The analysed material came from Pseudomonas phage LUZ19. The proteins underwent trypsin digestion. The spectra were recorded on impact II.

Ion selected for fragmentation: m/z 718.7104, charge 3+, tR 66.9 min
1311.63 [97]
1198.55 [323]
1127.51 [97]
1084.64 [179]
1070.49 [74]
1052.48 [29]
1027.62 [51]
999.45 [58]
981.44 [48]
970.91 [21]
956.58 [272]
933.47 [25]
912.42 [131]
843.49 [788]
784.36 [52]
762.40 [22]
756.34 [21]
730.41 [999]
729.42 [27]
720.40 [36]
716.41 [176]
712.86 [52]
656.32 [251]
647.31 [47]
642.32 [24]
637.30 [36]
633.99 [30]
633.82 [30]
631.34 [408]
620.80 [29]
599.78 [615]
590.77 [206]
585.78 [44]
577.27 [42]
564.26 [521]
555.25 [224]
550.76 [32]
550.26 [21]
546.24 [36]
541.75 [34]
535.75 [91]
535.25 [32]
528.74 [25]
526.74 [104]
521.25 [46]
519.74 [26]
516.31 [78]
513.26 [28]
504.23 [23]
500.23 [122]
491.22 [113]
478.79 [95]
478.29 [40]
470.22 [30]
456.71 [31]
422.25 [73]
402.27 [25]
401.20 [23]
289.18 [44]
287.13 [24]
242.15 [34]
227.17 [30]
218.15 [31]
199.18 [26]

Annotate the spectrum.
227.17 is int LL, 287.13 is int QSA, 289.18 is y3, 402.27 is y4, 422.25 is y8++, 456.71 is b8++, 478.79 is y9++, 491.22 is b9-H2O++, 500.23 is b9++, 516.31 is y5, 526.74 is b10-H2O++, 535.75 is b10++, 555.25 is b11-H2O++, 564.26 is b11++, 590.77 is b12-H2O++, 599.78 is b12++, 631.34 is y6, 637.30 is b6, 647.31 is b13-H2O++, 656.32 is b13++, 712.86 is b14++, 730.41 is y7, 762.40 is b15++, 784.36 is b7, 843.49 is y8, 912.42 is b8, 933.47 is b18++, 956.58 is y9, 981.44 is b9-H2O, 999.45 is b9, 1027.62 is y10, 1052.48 is b10-H2O, 1070.49 is b10, 1084.64 is y11, 1127.51 is b11, 1198.55 is b12, 1311.63 is b13

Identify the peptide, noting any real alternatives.
GVVEHDFQSAGALLVN(deam)NLAAK
Posterior probability: 0.95
Could also be: nothing close

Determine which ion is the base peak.
m/z 730.41 is due to y7, that is, the last 7 residues (VNNLAAK), charge 1+.